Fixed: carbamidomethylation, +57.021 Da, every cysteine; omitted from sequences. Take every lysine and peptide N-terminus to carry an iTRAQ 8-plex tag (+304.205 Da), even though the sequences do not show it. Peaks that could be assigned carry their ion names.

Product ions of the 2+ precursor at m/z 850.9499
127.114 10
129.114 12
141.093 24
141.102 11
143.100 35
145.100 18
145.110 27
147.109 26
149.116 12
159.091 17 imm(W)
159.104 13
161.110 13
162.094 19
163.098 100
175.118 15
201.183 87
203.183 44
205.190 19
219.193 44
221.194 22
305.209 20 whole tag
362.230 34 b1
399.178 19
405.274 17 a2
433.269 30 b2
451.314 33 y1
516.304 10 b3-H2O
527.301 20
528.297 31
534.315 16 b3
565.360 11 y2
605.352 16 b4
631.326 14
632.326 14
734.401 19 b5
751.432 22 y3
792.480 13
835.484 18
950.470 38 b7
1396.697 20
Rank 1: GATAETDWNK
ID confidence: 99%
Other contenders: -
Mods: only the fixed ones; Calculated monoisotopic mass: 1699.8991 Da; Species: Microcystis aeruginosa; Observed mass: 1699.885 Da

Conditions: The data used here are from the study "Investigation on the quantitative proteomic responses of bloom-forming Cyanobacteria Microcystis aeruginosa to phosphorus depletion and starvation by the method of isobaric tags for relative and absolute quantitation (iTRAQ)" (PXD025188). The sample was taken from Microcystis aeruginosa. The study asks how phosphorus limitation changes the proteome of the bloom-forming cyanobacterium Microcystis aeruginosa FACHB-905 and its microcystin production. Cultures were grown for 7 days at 5.4, 0.054 or 0 mg/L phosphorus, and biological replicates were combined in one 8-plex iTRAQ experiment. The runs are the 15 SCX fractions of that single labelled mixture. Recorded for this sample: strain: FACHB-905; material: cells; medium: BG-11 with varied phosphorus; time: 7 days; mixed conditions: phosphorus 5.4 mg/L (2 replicates), 0.054 mg/L (3 replicates), 0 mg/L (3 replicates); fraction: SCX fraction 8. Proteins were proteolysed with trypsin. Run on Q Exactive HF, fragmented with HCD.